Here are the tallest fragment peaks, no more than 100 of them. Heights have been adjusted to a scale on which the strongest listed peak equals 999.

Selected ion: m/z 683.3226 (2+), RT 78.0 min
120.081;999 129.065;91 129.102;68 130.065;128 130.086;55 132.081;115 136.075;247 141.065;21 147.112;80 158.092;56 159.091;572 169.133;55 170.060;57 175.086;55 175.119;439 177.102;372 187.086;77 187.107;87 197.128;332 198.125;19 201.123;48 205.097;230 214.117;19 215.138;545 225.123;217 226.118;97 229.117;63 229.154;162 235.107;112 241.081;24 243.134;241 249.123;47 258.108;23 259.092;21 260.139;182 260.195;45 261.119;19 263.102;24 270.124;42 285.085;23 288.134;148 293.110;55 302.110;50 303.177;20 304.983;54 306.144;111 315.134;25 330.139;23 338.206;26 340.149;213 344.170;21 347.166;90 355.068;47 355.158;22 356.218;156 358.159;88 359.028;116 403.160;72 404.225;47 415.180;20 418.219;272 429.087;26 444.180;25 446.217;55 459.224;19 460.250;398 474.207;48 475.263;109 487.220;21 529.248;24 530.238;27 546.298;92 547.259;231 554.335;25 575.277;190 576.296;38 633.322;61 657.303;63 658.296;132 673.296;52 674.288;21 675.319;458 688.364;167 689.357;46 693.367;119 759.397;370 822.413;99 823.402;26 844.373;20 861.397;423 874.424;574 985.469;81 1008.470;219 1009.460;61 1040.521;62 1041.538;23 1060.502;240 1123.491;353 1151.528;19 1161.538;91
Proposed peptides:
1) GFTWDALDLGDR | 99%
Mods: none; Mass error: -4.0 ppm; Matched intensity: 42%; Bonds covered: 9 of 11; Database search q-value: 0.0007; From protein: Glycylpeptide N-tetradecanoyltransferase 1 (Nmt1, O70310); Organism: Mus musculus; Measured neutral mass: 1364.631 Da; Specificity: one end was not made by the enzyme
Matched peaks: {"y1": 175.119, "y3": 347.166, "y4": 460.250, "y5": 575.277, "y6": 688.364, "y7": 759.397, "y8": 874.424, "y9": 1060.502, "b2": 205.097, "b3": 306.144, "y1-NH3": 158.092, "y3-NH3": 330.139, "b2-H2O": 187.086, "b3-H2O": 288.134, "b4-H2O": 474.207, "a2": 177.102, "internal-LD-CO": 201.123, "internal-LD": 229.117, "internal-FT": 249.123, "internal-WD": 302.110, "internal-TWD": 403.160, "internal-DALD": 415.180, "F immonium": 120.081, "W immonium": 159.091}

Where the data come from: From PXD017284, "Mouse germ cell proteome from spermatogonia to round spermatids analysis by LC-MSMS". The origin of the sample is Mus musculus. Sample conditions: material: male germ cells; time: round spermatids; fraction: fraction 1. Digest: trypsin. Spectra from Q Exactive HF, fragmentation method HCD.